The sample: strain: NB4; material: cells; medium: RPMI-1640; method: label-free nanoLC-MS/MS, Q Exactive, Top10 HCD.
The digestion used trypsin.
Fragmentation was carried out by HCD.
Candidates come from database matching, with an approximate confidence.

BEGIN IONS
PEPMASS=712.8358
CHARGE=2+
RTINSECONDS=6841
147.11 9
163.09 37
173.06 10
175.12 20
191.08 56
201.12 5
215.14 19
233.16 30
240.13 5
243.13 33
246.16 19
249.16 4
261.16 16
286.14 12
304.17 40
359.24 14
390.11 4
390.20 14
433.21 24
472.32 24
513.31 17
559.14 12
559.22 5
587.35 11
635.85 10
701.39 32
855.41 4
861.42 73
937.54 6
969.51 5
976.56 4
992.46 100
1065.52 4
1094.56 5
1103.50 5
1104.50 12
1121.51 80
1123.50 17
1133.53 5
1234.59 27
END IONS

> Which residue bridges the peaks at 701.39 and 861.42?
That is a gap of 160.03, so it matches cysteine (C) with carbamidomethylation (residue mass 160.03).

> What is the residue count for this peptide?
It contains 11 residues.

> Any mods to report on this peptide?
Yes, modified as follows: carbamylation on the N-terminus and carbamidomethylation on C5.

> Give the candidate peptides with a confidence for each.
[+43.0058]-FLEMC[+57.0215]NDLLAR (confident)

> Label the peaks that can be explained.
y1: 175.12
y2: 246.16
y3: 359.24
y4: 472.32
y5: 587.35
y6: 701.39
y7: 861.42
y8: 992.46
y9: 1121.51
y10: 1234.59
b1: 191.08
b2: 304.17
b3: 433.21
y9-H2O: 1103.50
a1: 163.09
int. LE-CO: 215.14
int. LE: 243.13
int. C[+57.0215]ND: 390.11

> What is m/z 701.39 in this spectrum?
That peak, m/z 701.39, is y6: the last 6 residues (NDLLAR), charge 1+.